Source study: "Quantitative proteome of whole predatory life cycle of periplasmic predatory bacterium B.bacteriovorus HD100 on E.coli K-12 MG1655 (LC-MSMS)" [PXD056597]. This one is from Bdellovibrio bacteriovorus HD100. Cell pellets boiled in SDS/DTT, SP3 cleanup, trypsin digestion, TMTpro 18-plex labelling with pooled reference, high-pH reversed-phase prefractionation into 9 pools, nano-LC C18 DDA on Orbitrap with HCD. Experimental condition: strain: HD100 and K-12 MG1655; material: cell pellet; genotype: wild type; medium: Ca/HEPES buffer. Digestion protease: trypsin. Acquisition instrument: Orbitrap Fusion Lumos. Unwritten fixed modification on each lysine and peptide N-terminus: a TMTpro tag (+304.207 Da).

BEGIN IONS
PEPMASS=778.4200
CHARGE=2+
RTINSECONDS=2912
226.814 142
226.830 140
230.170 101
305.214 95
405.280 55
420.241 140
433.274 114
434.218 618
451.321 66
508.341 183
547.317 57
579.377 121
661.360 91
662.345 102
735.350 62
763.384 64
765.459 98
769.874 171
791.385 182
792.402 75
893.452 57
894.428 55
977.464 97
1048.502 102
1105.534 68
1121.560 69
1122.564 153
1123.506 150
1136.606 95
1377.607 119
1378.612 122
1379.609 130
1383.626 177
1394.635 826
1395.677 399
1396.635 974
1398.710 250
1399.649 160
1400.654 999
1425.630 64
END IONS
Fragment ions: 451.321 = y1, 508.341 = y2, 579.377 = y3, 765.459 = y4, 1136.606 = y8, 420.241 = b1, 662.345 = b4, 791.385 = b5, 977.464 = b6, 1048.502 = b7, 1105.534 = b8, 305.214 = intact tag
Peptide candidates:
1. DGGQEWAGK, very high
Chemical formula: C56[13C]14H108N14[15N]4O21
Calculated mass: 1554.8288 Da
Precursor mass error: -2.1 ppm
Explained intensity: 17%
Bonds covered: 6 of 8
Protein: Putative phosphodiesterase/alkaline phosphatase D (phoD, Q6MK96)
Taxon: Bdellovibrio bacteriovorus
Observed mass: 1554.825 Da
Likely co-fragmented peptide: QNNMTLDQMR [z=2] - 434.218 = y3, 547.317 = b2, 661.360 = b3, 792.402 = b4, 893.452 = b5, 1121.560 = b7